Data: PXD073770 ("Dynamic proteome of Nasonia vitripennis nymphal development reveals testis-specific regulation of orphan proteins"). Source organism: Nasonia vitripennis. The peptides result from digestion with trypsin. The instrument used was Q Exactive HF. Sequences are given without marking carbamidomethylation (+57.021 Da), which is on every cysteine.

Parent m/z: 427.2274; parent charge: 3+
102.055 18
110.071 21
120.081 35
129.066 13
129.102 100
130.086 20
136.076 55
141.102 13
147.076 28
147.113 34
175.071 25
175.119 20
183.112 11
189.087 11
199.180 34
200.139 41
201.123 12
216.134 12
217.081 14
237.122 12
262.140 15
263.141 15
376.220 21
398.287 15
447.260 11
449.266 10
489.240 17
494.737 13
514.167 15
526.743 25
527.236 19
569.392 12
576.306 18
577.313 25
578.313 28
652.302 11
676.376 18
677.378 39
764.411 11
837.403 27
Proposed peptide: NLSKGEFQTQK, 0.90
Modifications: none
Chemical formula: C55H90N16O19
Calculated mass: 1278.6568 Da
Precursor error: +2.8 ppm
Matched intensity: 35%
Observed mass: 1278.660 Da
Order not shown by the fragments: N1-K4, G5-Q8, T9-Q10
Peak annotations: immonium E 102.055 | immonium F 120.081 | y1-H2O 129.102 | y1-NH3 130.086 | y1 147.113 | a2 200.139 | y3 376.220 | b9-NH3²⁺ 494.737 | y7 837.403